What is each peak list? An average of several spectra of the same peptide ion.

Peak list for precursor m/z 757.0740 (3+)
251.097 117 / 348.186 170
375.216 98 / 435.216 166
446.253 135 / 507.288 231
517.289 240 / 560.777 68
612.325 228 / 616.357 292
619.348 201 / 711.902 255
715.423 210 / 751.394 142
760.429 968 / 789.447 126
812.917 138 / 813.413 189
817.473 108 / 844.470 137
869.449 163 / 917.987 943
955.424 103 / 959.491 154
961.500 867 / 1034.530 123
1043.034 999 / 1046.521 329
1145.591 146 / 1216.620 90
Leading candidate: ALYSPLLSHAAVSDEVVAALDK
Estimated probability: 0.99
Bond coverage: 15 of 21; Order not shown by the fragments: A1-L2, L7-A10, L20-K22
Fragment ions:
251.097 117 (int YS) / 348.186 170 (b3)
375.216 98 (y3) / 435.216 166 (b4)
446.253 135 (y4) / 507.288 231 (?)
517.289 240 (y5) / 560.777 68 (?)
612.325 228 (b12(2+)) / 616.357 292 (y6)
619.348 201 (int PLLSHA) / 711.902 255 (?)
715.423 210 (y7) / 751.394 142 (precursor-NH3(3+))
760.429 968 (?) / 789.447 126 (?)
812.917 138 (y16(2+)) / 813.413 189 (y16(2+)+i)
817.473 108 (?) / 844.470 137 (y8)
869.449 163 (y17(2+)) / 917.987 943 (y18(2+))
955.424 103 (?) / 959.491 154 (y9)
961.500 867 (y19(2+)) / 1034.530 123 (y20-NH3(2+))
1043.034 999 (y20(2+)) / 1046.521 329 (y10)
1145.591 146 (y11) / 1216.620 90 (y12)

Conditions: Sample organism: Zea mays. The fragments were produced by CID.